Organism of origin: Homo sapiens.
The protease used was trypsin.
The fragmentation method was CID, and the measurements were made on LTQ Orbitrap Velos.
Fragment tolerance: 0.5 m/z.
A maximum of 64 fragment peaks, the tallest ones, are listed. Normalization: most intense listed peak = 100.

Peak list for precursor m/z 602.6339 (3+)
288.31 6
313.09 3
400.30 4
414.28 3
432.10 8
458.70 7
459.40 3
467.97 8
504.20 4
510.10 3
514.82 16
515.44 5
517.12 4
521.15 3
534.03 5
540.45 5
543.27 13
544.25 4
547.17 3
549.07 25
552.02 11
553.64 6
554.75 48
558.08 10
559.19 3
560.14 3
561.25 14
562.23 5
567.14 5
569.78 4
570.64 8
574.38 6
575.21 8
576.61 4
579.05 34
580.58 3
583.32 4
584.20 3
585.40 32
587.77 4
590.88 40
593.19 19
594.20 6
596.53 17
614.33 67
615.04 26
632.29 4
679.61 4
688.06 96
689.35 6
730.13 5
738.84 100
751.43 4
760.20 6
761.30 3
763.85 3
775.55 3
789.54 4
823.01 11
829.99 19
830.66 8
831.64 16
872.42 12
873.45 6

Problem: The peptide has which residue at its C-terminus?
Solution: The residue is arginine (R).

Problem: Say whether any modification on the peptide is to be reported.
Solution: Negative.

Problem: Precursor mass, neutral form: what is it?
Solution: In daltons, 1804.880, from (m/z − 1.00728) × 3.

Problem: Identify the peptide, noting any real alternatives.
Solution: GSWTFAQRPTEQELR 0.99

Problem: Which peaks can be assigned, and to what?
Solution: 872.42 = y7, 514.82 = y8++, 614.33 = y10++, 688.06 = y11++, 738.84 = y12++, 831.64 = y13++, 554.75 = y13+++, 432.10 = b4, 467.97 = b8++, 313.09 = b3-H2O, 561.25 = b5-H2O, 579.05 = y9++ or b5, 596.53 = prec-H2O+++, 562.23 = b5-H2O isotope, 873.45 = y7 isotope

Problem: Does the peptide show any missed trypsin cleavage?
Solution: Missed sites: 0.

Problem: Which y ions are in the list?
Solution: y7, y8, y10, y11, y12 and y13.

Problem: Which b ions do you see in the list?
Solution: b4 and b8.